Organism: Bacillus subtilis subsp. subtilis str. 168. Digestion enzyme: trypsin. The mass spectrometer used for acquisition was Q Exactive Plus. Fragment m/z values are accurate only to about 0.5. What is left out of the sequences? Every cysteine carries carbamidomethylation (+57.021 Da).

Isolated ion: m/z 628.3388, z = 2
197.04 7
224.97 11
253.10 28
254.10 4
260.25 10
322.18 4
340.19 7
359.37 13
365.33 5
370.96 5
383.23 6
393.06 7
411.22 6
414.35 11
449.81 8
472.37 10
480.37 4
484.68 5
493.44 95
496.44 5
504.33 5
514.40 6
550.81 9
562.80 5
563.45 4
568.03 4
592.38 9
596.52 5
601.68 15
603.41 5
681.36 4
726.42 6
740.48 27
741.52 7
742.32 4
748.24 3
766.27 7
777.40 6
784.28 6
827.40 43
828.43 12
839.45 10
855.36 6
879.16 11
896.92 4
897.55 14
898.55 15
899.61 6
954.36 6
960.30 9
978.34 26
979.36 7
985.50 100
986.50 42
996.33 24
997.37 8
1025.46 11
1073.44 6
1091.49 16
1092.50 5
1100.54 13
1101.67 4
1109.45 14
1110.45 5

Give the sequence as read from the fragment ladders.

Precursor: m/z 628.3388; charge: 2+; neutral mass: 1254.663 Da.

y ladder, read from the C-terminal end, beginning with water plus a proton (19.018):
y2 260.25: +241.23 = possibly K/Q + L/I (order not shown)
y3 359.37: +99.12 = V
y4 472.37: +113.00 = L/I
y5 603.41: +131.04 = M
y6 740.48: +137.07 = H
y7 827.40: +86.92 = S
y8 898.55: +71.15 = A
y9 985.50: +86.95 = S
y10 1100.54: +115.04 = D
From the end of the y ladder to the whole peptide (MH+): 155.13 = a stretch that the mass alone does not identify

With a proton (1.007) as the starting point, the b ladder from the N-terminus reads:
b 784.28: +783.27 = a stretch that the mass alone does not identify
b 897.55: +113.27 = L/I
b 996.33: +98.78 = V
b 1109.45: +113.12 = L/I
The gap from the last b ion to the whole peptide (MH+, less water) is 128.21, which corresponds to K/Q

Sequence with mass gaps: (155.13 Da)DSASHMLVL(K/Q). Each L may be isoleucine.

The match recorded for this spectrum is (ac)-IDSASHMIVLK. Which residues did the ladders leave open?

(ac)-I weighs 155.095, for the gap of 155.13.
Peptide mass: 1254.664 Da (calculated).

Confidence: 85%
Peak labels: [(260.25, "y(2)"), (359.37, "y(3)"), (472.37, "y(4)"), (603.41, "y(5)"), (740.48, "y(6)"), (370.96, "y(6)^2"), (827.40, "y(7)"), (414.35, "y(7)^2"), (898.55, "y(8)"), (449.81, "y(8)^2"), (985.50, "y(9)"), (493.44, "y(9)^2"), (1100.54, "y(10)"), (550.81, "y(10)^2"), (784.28, "b(7)"), (897.55, "b(8)"), (996.33, "b(9)"), (1109.45, "b(10)"), (253.10, "b(2)-18"), (340.19, "b(3)-18"), (411.22, "b(4)-18"), (766.27, "b(7)-18"), (1091.49, "b(10)-18"), (741.52, "y(6)+i"), (828.43, "y(7)+i"), (899.61, "y(8)+i"), (986.50, "y(9)+i"), (997.37, "b(9)+i"), (1092.50, "b(10)-18+i"), (1101.67, "y(10)+i"), (1110.45, "b(10)+i")]